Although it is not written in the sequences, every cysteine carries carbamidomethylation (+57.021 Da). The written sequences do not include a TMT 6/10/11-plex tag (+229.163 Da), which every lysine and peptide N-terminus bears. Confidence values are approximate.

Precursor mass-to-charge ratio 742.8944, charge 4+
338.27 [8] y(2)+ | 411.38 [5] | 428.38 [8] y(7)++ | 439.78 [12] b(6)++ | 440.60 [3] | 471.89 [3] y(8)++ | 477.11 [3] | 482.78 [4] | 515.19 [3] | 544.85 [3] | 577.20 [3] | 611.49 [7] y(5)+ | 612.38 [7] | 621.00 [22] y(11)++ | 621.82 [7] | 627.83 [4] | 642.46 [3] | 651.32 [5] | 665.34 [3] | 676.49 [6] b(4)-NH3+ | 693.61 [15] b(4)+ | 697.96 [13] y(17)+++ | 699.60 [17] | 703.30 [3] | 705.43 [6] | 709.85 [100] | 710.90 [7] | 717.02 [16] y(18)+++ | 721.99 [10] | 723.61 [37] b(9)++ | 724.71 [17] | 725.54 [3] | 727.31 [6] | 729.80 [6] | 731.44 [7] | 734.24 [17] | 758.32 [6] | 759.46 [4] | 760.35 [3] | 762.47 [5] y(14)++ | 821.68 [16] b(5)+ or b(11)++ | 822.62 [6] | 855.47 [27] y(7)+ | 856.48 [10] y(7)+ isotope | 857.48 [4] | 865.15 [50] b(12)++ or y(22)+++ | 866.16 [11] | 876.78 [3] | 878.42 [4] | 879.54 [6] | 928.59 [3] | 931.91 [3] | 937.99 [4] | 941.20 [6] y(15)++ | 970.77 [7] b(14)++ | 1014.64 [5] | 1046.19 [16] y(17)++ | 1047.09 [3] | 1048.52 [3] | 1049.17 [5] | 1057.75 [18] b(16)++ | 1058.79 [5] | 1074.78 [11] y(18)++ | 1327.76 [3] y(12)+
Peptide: FTSQQGPIKPVSPNSSPFGTDYR
Match confidence: very high
Modifications: only the fixed ones
Mass error: -0.4 ppm
Share of listed intensity explained: 49%
Cleavages seen: 12 of 22

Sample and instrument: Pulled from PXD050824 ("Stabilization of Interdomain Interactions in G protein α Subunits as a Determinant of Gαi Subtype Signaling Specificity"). Organism: Homo sapiens. The digest was prepared with trypsin. Acquisition details: instrument Orbitrap Fusion, fragmentation CID. Expect fragment mass errors of up to 0.5 m/z.